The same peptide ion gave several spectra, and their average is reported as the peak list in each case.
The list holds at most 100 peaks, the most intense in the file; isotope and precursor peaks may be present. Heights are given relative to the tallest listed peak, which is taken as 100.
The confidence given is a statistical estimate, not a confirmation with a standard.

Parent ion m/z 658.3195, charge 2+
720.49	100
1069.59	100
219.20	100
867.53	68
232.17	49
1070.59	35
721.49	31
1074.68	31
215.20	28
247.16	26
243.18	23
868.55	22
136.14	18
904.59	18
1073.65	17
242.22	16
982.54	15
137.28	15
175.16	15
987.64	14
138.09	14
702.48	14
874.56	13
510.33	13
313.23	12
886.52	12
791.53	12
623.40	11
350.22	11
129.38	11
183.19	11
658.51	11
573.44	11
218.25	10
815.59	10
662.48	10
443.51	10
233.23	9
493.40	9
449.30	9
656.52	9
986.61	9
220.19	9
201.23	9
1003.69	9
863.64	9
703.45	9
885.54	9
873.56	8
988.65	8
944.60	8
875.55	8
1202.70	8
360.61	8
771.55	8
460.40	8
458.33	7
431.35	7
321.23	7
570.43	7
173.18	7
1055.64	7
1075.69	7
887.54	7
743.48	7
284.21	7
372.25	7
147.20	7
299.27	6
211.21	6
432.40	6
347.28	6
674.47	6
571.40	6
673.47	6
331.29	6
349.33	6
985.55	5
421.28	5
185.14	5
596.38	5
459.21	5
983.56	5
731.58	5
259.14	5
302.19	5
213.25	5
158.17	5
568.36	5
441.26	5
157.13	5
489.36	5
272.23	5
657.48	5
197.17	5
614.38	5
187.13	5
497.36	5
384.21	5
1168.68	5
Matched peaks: [(175.16, "y1"), (232.17, "y2"), (347.28, "y3"), (510.33, "y4"), (623.40, "y5"), (720.49, "y6"), (867.53, "y7"), (982.54, "y8"), (1069.59, "y9"), (1168.68, "y10"), (247.16, "b2"), (449.30, "b4"), (596.38, "b5"), (157.13, "y1-H2O"), (158.17, "y1-NH3"), (215.20, "y2-NH3"), (702.48, "y6-H2O"), (431.35, "b4-H2O"), (219.20, "a2"), (421.28, "a4"), (568.36, "a5"), (136.14, "immonium Y"), (721.49, "y6 isotope"), (868.55, "y7 isotope"), (983.56, "y8 isotope"), (1070.59, "y9 isotope")]
Peptide call: FVSDFPIYDGR [0.99]
Formula: C62H86N14O18; Share of listed intensity explained: 52%

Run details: Material from Zea mays was analysed. Which fragmentation method? HCD. Fragment tolerance: 0.5 m/z.